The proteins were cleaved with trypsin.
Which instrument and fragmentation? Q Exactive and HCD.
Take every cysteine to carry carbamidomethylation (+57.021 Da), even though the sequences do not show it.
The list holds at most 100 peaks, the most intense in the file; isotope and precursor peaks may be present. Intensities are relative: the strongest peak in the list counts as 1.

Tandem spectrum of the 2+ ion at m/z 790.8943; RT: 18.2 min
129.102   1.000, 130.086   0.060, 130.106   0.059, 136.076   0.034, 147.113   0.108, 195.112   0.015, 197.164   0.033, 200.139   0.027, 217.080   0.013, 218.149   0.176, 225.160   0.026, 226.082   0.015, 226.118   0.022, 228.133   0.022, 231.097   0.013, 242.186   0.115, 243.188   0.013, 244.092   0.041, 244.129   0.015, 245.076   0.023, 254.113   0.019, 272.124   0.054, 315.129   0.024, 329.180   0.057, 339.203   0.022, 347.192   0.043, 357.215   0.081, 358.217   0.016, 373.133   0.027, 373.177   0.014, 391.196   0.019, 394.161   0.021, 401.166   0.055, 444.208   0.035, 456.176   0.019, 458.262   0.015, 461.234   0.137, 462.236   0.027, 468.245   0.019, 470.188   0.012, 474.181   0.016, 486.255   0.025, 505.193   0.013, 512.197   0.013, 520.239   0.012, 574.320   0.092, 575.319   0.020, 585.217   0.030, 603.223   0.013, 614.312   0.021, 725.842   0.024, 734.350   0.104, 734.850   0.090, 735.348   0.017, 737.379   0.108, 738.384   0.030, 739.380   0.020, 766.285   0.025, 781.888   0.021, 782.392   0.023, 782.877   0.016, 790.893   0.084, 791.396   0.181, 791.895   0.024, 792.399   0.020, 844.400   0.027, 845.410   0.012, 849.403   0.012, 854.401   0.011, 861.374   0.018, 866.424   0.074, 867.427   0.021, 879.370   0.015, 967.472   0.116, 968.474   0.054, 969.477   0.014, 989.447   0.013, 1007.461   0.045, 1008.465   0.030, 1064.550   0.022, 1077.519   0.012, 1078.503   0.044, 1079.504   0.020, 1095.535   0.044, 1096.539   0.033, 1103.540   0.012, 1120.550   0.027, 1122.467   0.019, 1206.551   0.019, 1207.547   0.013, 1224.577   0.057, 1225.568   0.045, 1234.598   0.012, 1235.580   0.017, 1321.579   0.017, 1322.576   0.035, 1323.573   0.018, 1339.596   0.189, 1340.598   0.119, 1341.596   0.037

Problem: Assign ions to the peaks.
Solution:
147.113: y1 +K
218.149: y2 +A
347.192: y3 +E
461.234: y4 +N
574.320: y5 +L
737.379: y6 +Y
866.424: y7 +E
967.472: y8 +T
1095.535: y9 +Q
1224.577: y10 +E
1339.596: y11 +D
734.350: y12++ +K
242.186: b2 +LK
357.215: b3 +D
486.255: b4 +E
614.312: b5 +Q
844.400: b7 +TE
1007.461: b8 +Y
1120.550: b9 +L
1234.598: b10 +N
129.102: y1-H2O
130.086: y1-NH3
200.139: y2-H2O
329.180: y3-H2O
444.208: y4-NH3
849.403: y7-NH3
1077.519: y9-H2O
1078.503: y9-NH3
1206.551: y10-H2O
1321.579: y11-H2O
1322.576: y11-NH3
725.842: y12-NH3++
225.160: b2-NH3
339.203: b3-H2O
468.245: b4-H2O
989.447: b8-H2O
458.262: a4
781.888: parent-H2O++
790.893: parent++
217.080: internal DE-CO
226.082: internal NE-H2O
228.133: internal LN
231.097: internal TE
244.092: internal NE
244.129: internal KD
245.076: internal DE
315.129: internal NEA
373.133: internal DEQ
391.196: internal YLN
394.161: internal TEY
474.181: internal DEQT
520.239: internal EYLN
136.076: imm(Y)
130.106: y1-H2O isotope
243.188: b2 isotope
358.217: b3 isotope
462.236: y4 isotope
575.319: y5 isotope
734.850: y12++ isotope
735.348: y12++ 2nd isotope
738.384: y6 isotope
782.392: parent-H2O++ isotope
845.410: b7 isotope
867.427: y7 isotope
968.474: y8 isotope
969.477: y8 2nd isotope
1008.465: b8 isotope
1079.504: y9-NH3 isotope
1096.539: y9 isotope
1207.547: y10-H2O isotope
1323.573: y11-NH3 isotope
1340.598: y11 isotope
1341.596: y11 2nd isotope

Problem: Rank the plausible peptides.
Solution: LKDEQTEYLNEAK - 0.99